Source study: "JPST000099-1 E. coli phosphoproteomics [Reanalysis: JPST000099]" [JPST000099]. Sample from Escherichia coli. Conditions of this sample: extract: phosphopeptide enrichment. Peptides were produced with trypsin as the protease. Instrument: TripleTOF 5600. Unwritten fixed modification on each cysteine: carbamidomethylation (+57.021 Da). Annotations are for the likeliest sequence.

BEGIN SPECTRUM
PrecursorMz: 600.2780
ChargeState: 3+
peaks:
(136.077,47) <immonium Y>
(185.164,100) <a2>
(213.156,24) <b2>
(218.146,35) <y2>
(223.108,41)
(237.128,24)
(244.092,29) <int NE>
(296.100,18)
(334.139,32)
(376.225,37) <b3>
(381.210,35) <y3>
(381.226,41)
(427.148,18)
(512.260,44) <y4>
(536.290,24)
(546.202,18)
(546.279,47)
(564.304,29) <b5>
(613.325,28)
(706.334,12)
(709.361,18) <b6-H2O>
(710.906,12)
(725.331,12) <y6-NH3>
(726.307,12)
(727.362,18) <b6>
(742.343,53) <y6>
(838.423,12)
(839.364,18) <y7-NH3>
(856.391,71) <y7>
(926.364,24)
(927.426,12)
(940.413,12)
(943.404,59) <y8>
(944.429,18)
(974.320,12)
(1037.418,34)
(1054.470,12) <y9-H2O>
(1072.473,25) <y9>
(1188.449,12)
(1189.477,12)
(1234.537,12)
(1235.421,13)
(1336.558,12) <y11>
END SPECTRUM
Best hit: VIYSTYESNETMYAK (confidence 99%)
PTMs: none
Chemical formula: C80H119N17O28S
Calculated monoisotopic mass: 1797.8131 Da
Mass error: -0.5 ppm
Bond coverage: 11 of 14
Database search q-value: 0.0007
Source protein: Spermidine/putrescine-binding periplasmic protein (potD, P0AFK9)
Observed mass: 1797.812 Da
Residues whose order the peaks leave open: V1-I2, E10-T11, A14-K15